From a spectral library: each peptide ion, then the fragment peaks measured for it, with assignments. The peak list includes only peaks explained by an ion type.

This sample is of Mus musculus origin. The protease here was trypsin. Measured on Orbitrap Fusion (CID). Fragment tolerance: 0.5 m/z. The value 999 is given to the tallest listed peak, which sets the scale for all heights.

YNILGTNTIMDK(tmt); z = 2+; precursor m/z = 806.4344
[278.31,224] [b2]
[376.43,257] [y1]
[391.37,321] [b3]
[476.36,72] [a4]
[491.54,272] [y2]
[504.40,167] [b4]
[561.39,66] [b5]
[602.67,132] [y9-H2O^2]
[611.53,294] [y9^2]
[622.57,910] [y3]
[644.35,84] [b6-H2O]
[662.49,82] [b6]
[668.08,257] [y10^2]
[735.56,277] [y4]
[736.54,46] [y4 13C]
[759.47,59] [b7-NH3]
[797.75,999] [prec-H2O^2]
[836.51,209] [y5]
[837.58,67] [y5 13C]
[860.57,87] [b8-NH3]
[877.39,83] [b8]
[950.71,377] [y6]
[990.50,141] [b9]
[991.65,64] [b9 13C]
[1051.49,162] [y7]
[1052.50,78] [y7 13C]
[1108.50,699] [y8]
[1109.60,349] [y8 13C]
Estimated confidence: high

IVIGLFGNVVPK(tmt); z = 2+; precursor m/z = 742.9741
[376.38,74] [y1]
[473.46,999] [y2]
[474.41,161] [y2 13C]
[572.41,391] [y3]
[573.43,77] [y3 13C]
[580.51,27] [y9^2]
[637.17,106] [y10^2]
[643.37,68] [b6]
[644.42,17] [b6 13C]
[671.50,67] [y4]
[672.56,18] [y4 13C]
[700.36,30] [b7]
[734.09,158] [prec-H2O^2]
[785.53,45] [y5]
[797.45,34] [b8-NH3]
[814.39,29] [b8]
[842.50,112] [y6]
[843.55,37] [y6 13C]
[896.52,66] [b9-NH3]
[897.56,19] [b9-NH3 13C]
[913.50,227] [b9]
[914.49,105] [b9 13C]
[989.60,79] [y7]
[990.69,29] [y7 13C]
[995.54,99] [b10-NH3]
[996.56,40] [b10-NH3 13C]
[1012.59,498] [b10]
[1013.70,275] [b10 13C]
Estimated confidence: high

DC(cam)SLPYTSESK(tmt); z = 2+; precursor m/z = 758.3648
[276.23,47] [b2]
[345.20,180] [b3-H2O]
[363.17,83] [b3]
[376.42,57] [y1]
[448.28,47] [a4]
[458.28,356] [b4-H2O]
[459.30,65] [b4-H2O 13C]
[463.34,89] [y2]
[464.36,14] [y2 13C]
[476.22,110] [b4]
[477.28,17] [b4 13C]
[520.95,171] [y7^2]
[577.36,39] [y8^2]
[592.35,71] [y3]
[620.97,25] [y9^2]
[679.36,117] [y4]
[680.30,37] [y4 13C]
[718.18,31] [b6-H2O]
[736.15,43] [b6]
[749.43,129] [prec-H2O^2]
[780.41,84] [y5]
[781.41,23] [y5 13C]
[837.34,53] [b7]
[924.34,22] [b8]
[1040.44,999] [y7]
[1041.49,456] [y7 13C]
[1053.28,37] [b9]
[1054.32,14] [b9 13C]
[1140.28,28] [b10]
Estimated confidence: high